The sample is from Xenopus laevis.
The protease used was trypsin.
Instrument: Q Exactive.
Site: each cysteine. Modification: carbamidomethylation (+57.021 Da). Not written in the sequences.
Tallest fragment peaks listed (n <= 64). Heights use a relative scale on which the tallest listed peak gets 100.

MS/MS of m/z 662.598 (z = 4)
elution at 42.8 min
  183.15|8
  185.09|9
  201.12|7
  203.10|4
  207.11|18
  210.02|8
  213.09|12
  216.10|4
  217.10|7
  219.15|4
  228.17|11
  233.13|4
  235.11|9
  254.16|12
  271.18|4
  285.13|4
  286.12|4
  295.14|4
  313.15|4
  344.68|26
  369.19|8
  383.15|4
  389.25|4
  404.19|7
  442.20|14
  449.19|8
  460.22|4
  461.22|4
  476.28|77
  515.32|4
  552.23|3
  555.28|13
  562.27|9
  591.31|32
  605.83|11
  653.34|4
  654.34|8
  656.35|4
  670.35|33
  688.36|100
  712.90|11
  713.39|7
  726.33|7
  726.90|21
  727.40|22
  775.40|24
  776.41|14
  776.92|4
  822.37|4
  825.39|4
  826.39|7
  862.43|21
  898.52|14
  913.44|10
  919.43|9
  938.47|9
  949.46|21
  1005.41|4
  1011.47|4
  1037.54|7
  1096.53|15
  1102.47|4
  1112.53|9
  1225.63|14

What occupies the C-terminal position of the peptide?
That is arginine (R).

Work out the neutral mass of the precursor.
Multiplying (m/z − 1.00728) by 4 gives a neutral mass of 2646.363 Da.

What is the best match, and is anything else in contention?
KVTSVVFHPSQELVFSSSPDSTIR (0.99)

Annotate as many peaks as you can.
185.09 internal PS | 201.12 internal VT | 207.11 internal FS-CO | 213.09 internal PD | 216.10 internal SQ | 217.10 internal FS-H2O | 228.17 b2 | 235.11 internal FS | 271.18 y2-NH3 | 285.13 internal FH | 295.14 internal PSQ-H2O | 313.15 internal PSQ | 344.68 y6++ | 389.25 y3 | 442.20 internal PSQE | 476.28 y4 | 515.32 b5 | 555.28 internal PSQEL | 591.31 y5 | 605.83 b11++ | 654.34 internal PSQELV | 670.35 b12++ | 688.36 y6 | 726.90 b13++ | 727.40 b13++ iso1 | 775.40 y7 | 862.43 y8 | 898.52 b8 | 949.46 y9 | 1096.53 y10